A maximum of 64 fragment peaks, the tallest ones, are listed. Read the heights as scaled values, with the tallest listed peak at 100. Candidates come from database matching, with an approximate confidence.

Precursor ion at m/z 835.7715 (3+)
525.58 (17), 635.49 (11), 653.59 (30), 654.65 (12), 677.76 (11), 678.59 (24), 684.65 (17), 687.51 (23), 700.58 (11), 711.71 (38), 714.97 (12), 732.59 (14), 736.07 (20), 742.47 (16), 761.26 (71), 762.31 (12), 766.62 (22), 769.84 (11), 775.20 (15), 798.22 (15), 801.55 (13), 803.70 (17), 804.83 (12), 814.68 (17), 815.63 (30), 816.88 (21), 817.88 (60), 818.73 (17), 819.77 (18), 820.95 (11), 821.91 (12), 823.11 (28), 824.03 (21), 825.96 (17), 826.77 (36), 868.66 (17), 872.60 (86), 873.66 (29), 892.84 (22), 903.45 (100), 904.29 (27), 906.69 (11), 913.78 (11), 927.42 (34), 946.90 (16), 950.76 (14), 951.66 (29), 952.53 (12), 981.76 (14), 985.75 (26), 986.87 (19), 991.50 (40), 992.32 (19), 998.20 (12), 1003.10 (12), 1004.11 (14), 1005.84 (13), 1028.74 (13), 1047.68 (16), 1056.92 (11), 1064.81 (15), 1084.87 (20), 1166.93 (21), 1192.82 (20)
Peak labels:
y5 687.51
y6 +Q 815.63
y7 +G 872.60
y8 +I 985.75
y12++ 700.58
y16++ 927.42
b5 525.58
b6 +Q 653.59
b13++ 711.71
b14++ +V 761.26
b15++ +I 817.88
b7-H2O 732.59
y9 or b20++ 1084.87
b6 isotope 654.65
y7 isotope 873.66
y8 isotope 986.87
Assignment: VLQAIQPIQDSEVVIGQYEGYR
Confidence: confident
Also possible: none
PTMs: none | Calculated mass: 2504.2911 Da | Matched intensity: 37% | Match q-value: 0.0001 | Observed mass: 2504.293 Da

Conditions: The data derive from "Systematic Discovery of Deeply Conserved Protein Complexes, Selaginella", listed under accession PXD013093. The sample originates from Selaginella moellendorffii. Proteins were cut into peptides with trypsin. Instrument for these spectra: Orbitrap Fusion Lumos. Fragment m/z values are accurate only to about 0.5.